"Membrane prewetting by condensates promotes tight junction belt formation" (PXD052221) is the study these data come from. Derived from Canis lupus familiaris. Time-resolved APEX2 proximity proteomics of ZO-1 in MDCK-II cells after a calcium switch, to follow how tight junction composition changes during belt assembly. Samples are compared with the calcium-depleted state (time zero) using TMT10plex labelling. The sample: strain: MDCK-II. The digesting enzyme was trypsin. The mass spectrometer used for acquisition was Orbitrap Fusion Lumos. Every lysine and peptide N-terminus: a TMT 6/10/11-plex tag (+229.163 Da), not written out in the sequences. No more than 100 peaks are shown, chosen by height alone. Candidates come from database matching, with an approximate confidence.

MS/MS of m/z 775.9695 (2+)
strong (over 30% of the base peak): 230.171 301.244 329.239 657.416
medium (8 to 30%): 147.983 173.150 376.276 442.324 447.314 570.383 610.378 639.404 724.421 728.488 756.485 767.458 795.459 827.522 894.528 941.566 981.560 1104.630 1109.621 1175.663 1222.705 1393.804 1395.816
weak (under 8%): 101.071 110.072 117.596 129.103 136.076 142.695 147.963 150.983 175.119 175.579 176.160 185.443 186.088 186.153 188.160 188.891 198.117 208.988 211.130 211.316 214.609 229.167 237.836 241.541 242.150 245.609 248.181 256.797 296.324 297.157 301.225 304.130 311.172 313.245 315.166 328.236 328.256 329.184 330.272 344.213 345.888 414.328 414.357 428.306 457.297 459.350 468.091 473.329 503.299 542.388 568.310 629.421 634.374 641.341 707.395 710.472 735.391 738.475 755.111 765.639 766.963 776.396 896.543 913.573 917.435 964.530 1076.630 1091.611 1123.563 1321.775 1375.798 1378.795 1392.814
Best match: VIQSVANYAK (secure)
Modified residues: only the fixed ones; Precursor mass error: +0.7 ppm; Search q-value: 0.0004; Organism: Canis lupus; Measured neutral mass: 1549.924 Da
Annotated peaks:
230.171,whole tag
329.239,b1
657.416,b4
301.244,a1
795.459,y5
570.383,b3
442.324,b2
376.276,y1
447.314,y2
941.566,b7
981.560,y7
1222.705,y9
1109.621,y8
756.485,b5
724.421,y4
827.522,b6
610.378,y3
1104.630,b8
767.458,precursor-17(2+)
894.528,y6
728.488,a5
639.404,b4-18
1175.663,b9
414.328,a2
738.475,b5-18
542.388,a3
1076.630,a8
629.421,a4
242.150,int. IQ
766.963,precursor-18(2+)
1091.611,y8-18
707.395,y4-17
964.530,y7-17
329.184,int. IQS
913.573,a7
186.088,int. AN
311.172,int. IQS-18
297.157,int. QSV-18
101.071,imm. Q
315.166,int. QSV
136.076,imm. Y